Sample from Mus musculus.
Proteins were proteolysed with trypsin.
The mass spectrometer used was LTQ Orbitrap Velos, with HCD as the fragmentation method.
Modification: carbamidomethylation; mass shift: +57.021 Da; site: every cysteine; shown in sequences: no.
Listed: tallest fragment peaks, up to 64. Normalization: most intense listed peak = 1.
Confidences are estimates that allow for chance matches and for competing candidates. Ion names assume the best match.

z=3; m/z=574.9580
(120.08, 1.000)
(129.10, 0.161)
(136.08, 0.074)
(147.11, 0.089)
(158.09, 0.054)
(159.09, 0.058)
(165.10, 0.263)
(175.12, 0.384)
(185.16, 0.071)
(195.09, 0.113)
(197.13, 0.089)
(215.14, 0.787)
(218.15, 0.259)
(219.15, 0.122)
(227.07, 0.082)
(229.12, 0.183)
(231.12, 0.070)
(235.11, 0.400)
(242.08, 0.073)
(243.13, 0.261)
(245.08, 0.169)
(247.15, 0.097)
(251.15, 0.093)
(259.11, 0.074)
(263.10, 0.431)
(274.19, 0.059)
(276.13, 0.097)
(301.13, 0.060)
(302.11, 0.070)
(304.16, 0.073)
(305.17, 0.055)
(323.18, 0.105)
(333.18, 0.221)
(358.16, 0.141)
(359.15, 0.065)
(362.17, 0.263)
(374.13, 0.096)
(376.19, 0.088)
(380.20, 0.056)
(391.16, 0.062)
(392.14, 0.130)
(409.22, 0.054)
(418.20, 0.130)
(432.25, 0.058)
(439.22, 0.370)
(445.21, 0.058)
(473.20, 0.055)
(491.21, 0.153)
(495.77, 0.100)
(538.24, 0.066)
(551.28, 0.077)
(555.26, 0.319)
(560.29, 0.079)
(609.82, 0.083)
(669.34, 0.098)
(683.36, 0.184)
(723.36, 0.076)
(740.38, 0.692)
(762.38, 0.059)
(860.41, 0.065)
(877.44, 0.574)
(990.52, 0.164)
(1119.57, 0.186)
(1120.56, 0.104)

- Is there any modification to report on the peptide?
  The answer is no.

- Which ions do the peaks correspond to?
  175.12 [y1 +R], 304.16 [y2 +E], 418.20 [y3 +N], 555.26 [y4 +H], 683.36 [y5 +K], 740.38 [y6 +G], 877.44 [y7 +H], 439.22 [y7(2+)], 990.52 [y8 +I], 495.77 [y8(2+)], 1119.57 [y9 +E], 560.29 [y9(2+)], 609.82 [y10(2+) +V], 243.13 [b2 +LE], 358.16 [b3 +D], 158.09 [y1-NH3], 538.24 [y4-NH3], 333.18 [y5-H2O(2+)], 723.36 [y6-NH3], 860.41 [y7-NH3], 551.28 [y9-H2O(2+)], 215.14 [a2], 195.09 [internal HG], 219.15 [internal FV-CO], 227.07 [internal ED-H2O], 229.12 [internal VE], 235.11 [internal DF-CO], 245.08 [internal ED], 247.15 [internal FV], 251.15 [internal IH], 263.10 [internal DF], 323.18 [internal HGK], 362.17 [internal DFV], 376.19 [internal FVE], 380.20 [internal EIH], 491.21 [internal EDFV], 120.08 [immonium F]

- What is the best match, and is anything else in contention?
    LEDFVEIHGKHNER, secure, 99%

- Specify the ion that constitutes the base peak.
  The peak at m/z 120.08 is immonium F: the immonium ion of phenylalanine.

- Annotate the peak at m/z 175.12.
  For m/z 175.12, the assignment is y1: the last residue (R), charge 1+.